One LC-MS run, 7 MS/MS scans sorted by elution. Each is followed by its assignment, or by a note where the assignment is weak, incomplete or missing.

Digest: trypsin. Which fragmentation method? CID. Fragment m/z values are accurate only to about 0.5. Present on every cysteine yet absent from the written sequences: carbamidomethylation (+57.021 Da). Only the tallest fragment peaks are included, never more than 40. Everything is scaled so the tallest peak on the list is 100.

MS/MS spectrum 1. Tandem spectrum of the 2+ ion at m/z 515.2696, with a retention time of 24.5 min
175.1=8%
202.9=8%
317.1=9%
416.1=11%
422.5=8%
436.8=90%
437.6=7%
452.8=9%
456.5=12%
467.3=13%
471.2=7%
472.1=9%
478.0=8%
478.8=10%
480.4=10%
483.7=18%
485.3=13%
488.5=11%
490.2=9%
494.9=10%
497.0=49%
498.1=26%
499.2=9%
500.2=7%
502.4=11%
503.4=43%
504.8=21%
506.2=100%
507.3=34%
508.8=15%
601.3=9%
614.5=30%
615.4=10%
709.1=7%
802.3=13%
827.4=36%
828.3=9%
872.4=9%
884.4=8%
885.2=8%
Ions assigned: 456.5 y4, 614.5 y6, 827.4 y8, 472.1 y9^2+, 202.9 b2, 317.1 b3, 416.1 b4, 503.4 b5, 485.3 b5-18, 175.1 y1 or a2, 506.2 p-18^2+, 615.4 y6 isotope, 828.3 y8 isotope
Best hit: SDNVSAAPIR [0.99]
Modifications: none; Calculated monoisotopic mass: 1028.5251 Da; Explained intensity: 41%; Residues the ladder does not order: A7-R10

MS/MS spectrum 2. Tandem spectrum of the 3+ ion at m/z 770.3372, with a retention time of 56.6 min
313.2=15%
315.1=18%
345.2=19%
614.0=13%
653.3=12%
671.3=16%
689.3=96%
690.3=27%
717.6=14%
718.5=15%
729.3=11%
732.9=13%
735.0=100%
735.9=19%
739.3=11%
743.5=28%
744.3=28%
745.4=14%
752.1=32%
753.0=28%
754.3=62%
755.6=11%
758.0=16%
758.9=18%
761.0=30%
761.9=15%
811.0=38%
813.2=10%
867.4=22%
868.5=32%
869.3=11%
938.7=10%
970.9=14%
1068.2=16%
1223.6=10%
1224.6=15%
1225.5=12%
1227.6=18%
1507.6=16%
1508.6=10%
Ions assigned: 689.3 y6, 345.2 y6^2+, 1507.6 b16, 754.3 b16^2+, 811.0 b17^2+, 1068.2 b22^2+, 671.3 y6-18, 690.3 y6 isotope, 1508.6 b16 isotope
Best hit: SLAATAADGDDFEGDALPEGACR [0.60]

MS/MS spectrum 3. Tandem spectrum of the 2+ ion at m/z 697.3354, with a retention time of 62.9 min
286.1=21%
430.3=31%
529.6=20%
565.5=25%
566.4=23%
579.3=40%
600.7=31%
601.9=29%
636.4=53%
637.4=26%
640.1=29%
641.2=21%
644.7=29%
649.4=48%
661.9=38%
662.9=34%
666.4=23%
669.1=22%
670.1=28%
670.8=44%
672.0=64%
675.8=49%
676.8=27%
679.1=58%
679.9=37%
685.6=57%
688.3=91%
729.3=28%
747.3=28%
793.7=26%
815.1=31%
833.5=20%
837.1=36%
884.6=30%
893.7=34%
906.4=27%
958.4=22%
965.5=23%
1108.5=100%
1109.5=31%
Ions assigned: 579.3 y5, 906.4 y8, 1108.5 y10, 286.1 b2, 688.3 p-18^2+, 1109.5 y10 isotope
Best hit: VWDSDVITEAMK [0.90]
Modifications: none; Calculated monoisotopic mass: 1392.6595 Da; Explained intensity: 22%; Residues the ladder does not order: V1-W2, D3-S4, D5-I7, T8-K12

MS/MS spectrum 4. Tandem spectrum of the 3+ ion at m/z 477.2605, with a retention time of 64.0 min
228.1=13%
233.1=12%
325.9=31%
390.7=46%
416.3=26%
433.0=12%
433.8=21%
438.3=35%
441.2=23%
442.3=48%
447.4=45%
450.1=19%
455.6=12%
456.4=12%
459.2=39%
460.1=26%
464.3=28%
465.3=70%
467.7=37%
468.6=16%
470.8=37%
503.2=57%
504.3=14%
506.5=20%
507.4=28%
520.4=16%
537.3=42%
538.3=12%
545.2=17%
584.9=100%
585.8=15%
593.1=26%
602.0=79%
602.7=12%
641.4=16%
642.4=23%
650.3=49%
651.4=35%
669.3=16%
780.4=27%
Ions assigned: 503.2 y4, 650.3 y5, 447.4 y7^2+, 602.0 y10^2+, 228.1 b2, 438.3 b4, 537.3 b5, 780.4 b7, 464.3 b8^2+, 642.4 b11^2+, 325.9 y5^2+ or b6^2+, 504.3 y4 isotope, 538.3 b5 isotope
Best hit: LNPLVNEFDQIK [0.99]
Modifications: none; Calculated monoisotopic mass: 1428.7613 Da; Explained intensity: 38%; Residues the ladder does not order: L1-N2, P3-L4, N6-E7, D9-I11

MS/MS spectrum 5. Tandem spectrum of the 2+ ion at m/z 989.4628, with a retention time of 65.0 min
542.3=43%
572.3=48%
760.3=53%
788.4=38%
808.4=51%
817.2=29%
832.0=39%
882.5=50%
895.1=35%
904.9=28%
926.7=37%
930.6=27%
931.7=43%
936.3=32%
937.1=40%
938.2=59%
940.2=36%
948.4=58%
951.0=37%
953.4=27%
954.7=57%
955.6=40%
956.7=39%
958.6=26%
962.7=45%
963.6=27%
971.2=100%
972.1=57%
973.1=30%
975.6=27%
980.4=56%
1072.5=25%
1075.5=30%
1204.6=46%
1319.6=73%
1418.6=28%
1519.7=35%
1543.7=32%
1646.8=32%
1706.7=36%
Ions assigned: 572.3 y4, 788.4 y6, 1075.5 y9, 1204.6 y10, 1319.6 y11, 1418.6 y12, 1519.7 y13, 760.3 y13^2+, 817.2 y14^2+, 1543.7 b14, 1706.7 b15, 542.3 b5-18, 980.4 p-18^2+
Best hit: [Gln->pyro-Glu]-QYAITVDESSLTDHYPR [0.99]
Modifications: cyclisation to pyroglutamate on the N-terminus; Calculated monoisotopic mass: 1976.9116 Da; Explained intensity: 33%; Residues the ladder does not order: Q1-A3, S9-L11, T12-D13, P16-R17

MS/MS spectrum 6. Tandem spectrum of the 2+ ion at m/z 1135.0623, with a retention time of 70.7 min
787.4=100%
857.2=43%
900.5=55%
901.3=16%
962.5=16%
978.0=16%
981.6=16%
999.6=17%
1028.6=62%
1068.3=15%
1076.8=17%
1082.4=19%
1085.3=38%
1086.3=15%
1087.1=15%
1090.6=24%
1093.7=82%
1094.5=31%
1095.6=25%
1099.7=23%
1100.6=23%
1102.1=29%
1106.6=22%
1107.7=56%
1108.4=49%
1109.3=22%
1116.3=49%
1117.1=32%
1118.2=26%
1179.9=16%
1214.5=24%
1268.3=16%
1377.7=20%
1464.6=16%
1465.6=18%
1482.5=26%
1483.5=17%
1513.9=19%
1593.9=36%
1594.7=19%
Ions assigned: 787.4 y7, 900.5 y8, 999.6 y9, 1100.6 y10, 1214.5 y11, 1377.7 y12, 1593.9 y14, 981.6 y9-18, 1464.6 b13-18, 1465.6 b13-17, 901.3 y8 isotope, 1594.7 y14 isotope
Best hit: NYANNVSEYNTVIGSLVQQR [0.90]
Modifications: none; Calculated monoisotopic mass: 2268.1135 Da; Explained intensity: 30%; Residues the ladder does not order: N1-V6, S7-E8, G14-R20

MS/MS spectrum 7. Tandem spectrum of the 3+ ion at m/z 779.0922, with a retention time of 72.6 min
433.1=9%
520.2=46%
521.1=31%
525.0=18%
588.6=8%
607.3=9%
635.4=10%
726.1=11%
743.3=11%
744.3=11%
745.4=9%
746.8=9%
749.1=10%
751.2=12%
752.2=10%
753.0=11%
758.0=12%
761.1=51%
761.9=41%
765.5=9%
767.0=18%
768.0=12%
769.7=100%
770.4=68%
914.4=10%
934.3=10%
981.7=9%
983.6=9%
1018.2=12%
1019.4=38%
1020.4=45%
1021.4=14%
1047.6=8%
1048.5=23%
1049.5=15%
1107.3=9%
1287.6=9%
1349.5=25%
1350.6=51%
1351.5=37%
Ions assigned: 1048.5 y9, 525.0 y9^2+, 746.8 y13^2+, 983.6 y17^2+, 1019.4 y18^2+, 1047.6 y19^2+, 1287.6 b13, 743.3 b15^2+, 635.4 b13-18^2+, 934.3 y16^2+ or y8-17, 1049.5 y9 isotope
Best hit: GALGAVLVYDVTKPTTFENIAR [0.90]
Modifications: none; Calculated monoisotopic mass: 2334.2583 Da; Explained intensity: 19%; Residues the ladder does not order: G1-L3, V6-Y9, D10-K13, P14-T15, T16-R22